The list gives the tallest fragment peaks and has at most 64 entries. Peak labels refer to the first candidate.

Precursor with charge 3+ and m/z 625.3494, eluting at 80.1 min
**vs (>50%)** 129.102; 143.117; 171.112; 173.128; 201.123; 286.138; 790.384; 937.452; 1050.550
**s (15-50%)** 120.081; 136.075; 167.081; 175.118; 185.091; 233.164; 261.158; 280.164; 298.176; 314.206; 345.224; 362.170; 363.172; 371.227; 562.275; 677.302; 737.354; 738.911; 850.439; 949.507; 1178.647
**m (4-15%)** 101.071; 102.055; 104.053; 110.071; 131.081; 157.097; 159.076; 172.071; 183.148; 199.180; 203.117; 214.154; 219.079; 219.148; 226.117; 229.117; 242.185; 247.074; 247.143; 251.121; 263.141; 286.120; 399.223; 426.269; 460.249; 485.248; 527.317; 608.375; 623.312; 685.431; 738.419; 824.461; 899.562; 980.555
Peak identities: 175.118 is y1+; 345.224 is y3+; 460.249 is y4+; 623.312 is y5+; 737.354 is y6+; 850.439 is y7+; 949.507 is y8+; 1050.550 is y9+; 1178.647 is y10+; 171.112 is b2+; 286.138 is b3+; 399.223 is b4+; 143.117 is a2+; 371.227 is a4+; 280.164 is internal-IPS-H2O; 298.176 is internal-IPS; 314.206 is internal-TVI; 426.269 is internal-PSIK; 527.317 is internal-PSIKT; 136.075 is immonium Y
Interpretation: GLDIPSIKTVINYDVAR
Conf.: confident
Modified residues: none
Molecular formula: C84H140N22O26
Error: -2.4 ppm
From protein: ATP-dependent RNA helicase DDX42 (DDX42, Q86XP3)

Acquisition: This one is from Homo sapiens. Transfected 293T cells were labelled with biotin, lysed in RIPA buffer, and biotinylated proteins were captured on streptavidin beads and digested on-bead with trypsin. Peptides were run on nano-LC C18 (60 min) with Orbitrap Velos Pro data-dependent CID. Experimental condition: strain: HEK293T; material: cells, streptavidin pull-down of biotinylated proteins; treatment: biotin; dose: 500 µM biotin; time: 3 h biotin labelling; medium: DMEM with 10% fetal bovine serum. The digest was prepared with trypsin. The spectra come from LTQ Orbitrap Velos, and fragmentation was by HCD.